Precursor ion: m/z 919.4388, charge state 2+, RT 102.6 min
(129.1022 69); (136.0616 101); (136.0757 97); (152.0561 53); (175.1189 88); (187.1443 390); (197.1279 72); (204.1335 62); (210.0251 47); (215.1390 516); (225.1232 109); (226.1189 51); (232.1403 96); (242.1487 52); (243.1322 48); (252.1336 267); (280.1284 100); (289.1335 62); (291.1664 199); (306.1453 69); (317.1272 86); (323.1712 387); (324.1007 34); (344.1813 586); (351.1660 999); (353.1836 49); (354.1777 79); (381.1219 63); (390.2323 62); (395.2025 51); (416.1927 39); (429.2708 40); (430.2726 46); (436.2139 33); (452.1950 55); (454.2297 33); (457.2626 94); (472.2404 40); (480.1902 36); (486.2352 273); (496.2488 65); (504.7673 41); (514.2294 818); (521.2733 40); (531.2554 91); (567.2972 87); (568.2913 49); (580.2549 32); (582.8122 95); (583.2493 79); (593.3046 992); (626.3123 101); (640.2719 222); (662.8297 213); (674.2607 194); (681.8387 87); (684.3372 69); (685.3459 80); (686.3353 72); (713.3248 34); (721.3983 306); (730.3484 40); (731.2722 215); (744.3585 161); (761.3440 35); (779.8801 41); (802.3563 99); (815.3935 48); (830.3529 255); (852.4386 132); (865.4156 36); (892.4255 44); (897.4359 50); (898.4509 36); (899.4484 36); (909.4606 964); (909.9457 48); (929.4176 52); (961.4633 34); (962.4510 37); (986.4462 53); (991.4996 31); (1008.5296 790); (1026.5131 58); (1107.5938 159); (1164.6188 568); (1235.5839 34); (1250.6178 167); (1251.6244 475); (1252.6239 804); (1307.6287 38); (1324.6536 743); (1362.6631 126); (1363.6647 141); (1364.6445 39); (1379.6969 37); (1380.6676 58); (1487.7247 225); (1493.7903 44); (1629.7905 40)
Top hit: (-17.03)-QPAAYC(+57.02)GVVGMKPTYGR [confident, 99%]
Molecular formula: C81H124N22O23S2
Theoretical neutral mass: 1836.8651 Da
Precursor mass error: -1.1 ppm
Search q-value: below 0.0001
Neutral mass: 1836.863 Da
Ion assignments: [(175.12, "y1"), (232.14, "y2"), (395.20, "y3"), (496.25, "y4"), (593.30, "y5"), (721.40, "y6"), (852.44, "y7"), (909.46, "y8"), (1008.53, "y9"), (504.77, "y9²⁺"), (1107.59, "y10"), (1164.62, "y11"), (582.81, "y11²⁺"), (1324.65, "y12"), (662.83, "y12²⁺"), (1487.72, "y13"), (744.36, "y13²⁺"), (779.88, "y14²⁺"), (1629.79, "y15"), (815.39, "y15²⁺"), (280.13, "b3"), (351.17, "b4"), (514.23, "b5"), (674.26, "b6"), (830.35, "b8"), (929.42, "b9"), (986.45, "b10"), (892.43, "y8-NH3"), (991.50, "y9-NH3"), (1307.63, "y12-NH3"), (252.13, "a3"), (323.17, "a4"), (486.24, "a5"), (802.36, "a8"), (306.15, "internal-AAY"), (317.13, "internal-C(+57.02)GV"), (324.10, "internal-YC(+57.02)"), (381.12, "internal-YC(+57.02)G"), (416.19, "internal-C(+57.02)GVV"), (480.19, "internal-YC(+57.02)GV"), (136.08, "immonium Y")]
Likely interfering peptide: TLEIQPQQNVYMVSGK/2 at m/z 917.97, with y2 204.13, b2 215.14, y3 291.17, b3 344.18, y4 390.23, b4 457.26, y5 521.27, y6 684.34, y11 1250.62

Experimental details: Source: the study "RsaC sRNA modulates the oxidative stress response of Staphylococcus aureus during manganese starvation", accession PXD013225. The biological source of the sample is Staphylococcus aureus. The study examines how the atypical small RNA RsaC of Staphylococcus aureus controls the oxidative stress response, manganese import and nutritional immunity. Label-free proteomics compared cytoplasmic proteins of tested strains grown for 6 h in BHI or in manganese-depleted (chelex-treated) BHI with or without added MnCl2. The sample: material: cytoplasmic proteins; method: label-free nanoLC-MS/MS. Digestion enzyme: trypsin.